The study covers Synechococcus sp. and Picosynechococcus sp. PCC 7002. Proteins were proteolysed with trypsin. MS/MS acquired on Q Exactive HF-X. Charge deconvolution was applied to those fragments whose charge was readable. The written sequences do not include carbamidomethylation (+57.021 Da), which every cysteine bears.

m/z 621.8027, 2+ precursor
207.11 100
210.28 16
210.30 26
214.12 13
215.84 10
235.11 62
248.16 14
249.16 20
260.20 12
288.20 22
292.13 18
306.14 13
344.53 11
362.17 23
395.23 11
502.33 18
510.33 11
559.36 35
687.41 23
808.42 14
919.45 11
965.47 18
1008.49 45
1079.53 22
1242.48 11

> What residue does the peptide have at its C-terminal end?
K, that is, lysine.

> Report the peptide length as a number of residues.
It has 11 residues.

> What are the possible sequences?
YAAENGLEFTK
Match confidence: 99%

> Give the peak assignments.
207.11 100 a2+
210.28 16 unassigned
210.30 26 unassigned
214.12 13 unassigned
215.84 10 unassigned
235.11 62 b2+
248.16 14 y2+
249.16 20 unassigned
260.20 12 unassigned
288.20 22 unassigned
292.13 18 unassigned
306.14 13 b3+
344.53 11 unassigned
362.17 23 unassigned
395.23 11 y3+
502.33 18 unassigned
510.33 11 unassigned
559.36 35 unassigned
687.41 23 unassigned
808.42 14 y7+
919.45 11 y8-H2O+
965.47 18 unassigned
1008.49 45 y9+
1079.53 22 y10+
1242.48 11 unassigned

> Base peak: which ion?
m/z: 207.11 | Ion: a2+ | Description: the first 2 residues (YA), charge 1+, minus CO

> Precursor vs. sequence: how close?
Taking 621.8037 as the calculated m/z, the error equals -1.6 ppm.

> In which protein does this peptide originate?
Photosystem II reaction center Psb28 protein (psb28, B1XL01, Picosynechococcus sp.), residues 100 to 110.